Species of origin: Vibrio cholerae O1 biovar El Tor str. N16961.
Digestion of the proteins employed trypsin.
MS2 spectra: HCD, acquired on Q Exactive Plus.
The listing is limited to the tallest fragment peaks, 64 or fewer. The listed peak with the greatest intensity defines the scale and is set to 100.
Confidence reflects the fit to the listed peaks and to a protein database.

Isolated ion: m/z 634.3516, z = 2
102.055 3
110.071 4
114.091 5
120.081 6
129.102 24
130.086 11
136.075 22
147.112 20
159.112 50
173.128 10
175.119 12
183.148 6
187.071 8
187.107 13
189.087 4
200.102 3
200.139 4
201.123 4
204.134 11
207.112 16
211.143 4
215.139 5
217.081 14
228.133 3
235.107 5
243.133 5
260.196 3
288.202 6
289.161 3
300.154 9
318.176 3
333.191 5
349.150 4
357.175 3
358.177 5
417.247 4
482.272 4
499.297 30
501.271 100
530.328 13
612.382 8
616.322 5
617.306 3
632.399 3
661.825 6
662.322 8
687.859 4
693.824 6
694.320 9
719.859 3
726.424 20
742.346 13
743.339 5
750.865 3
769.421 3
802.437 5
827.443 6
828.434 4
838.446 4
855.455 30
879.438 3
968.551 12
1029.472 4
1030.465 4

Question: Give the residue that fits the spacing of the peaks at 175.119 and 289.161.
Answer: The distance between the peaks is 114.042, which fits the residue mass of asparagine (N), 114.043.

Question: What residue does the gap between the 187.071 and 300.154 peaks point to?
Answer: The peaks are 113.083 apart, matching leucine or isoleucine (L/I) with residue mass 113.084.

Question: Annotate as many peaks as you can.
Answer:
a1 102.06
y1 175.12
b2 187.07
y2 289.16
b3 300.15
LEN internal 357.18
y4-NH3 482.27
y4 499.30
y5 612.38
y6 726.42
y7-NH3 838.45
y8 968.55

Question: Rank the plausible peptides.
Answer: EGLLENLPLNR
P(correct): 99%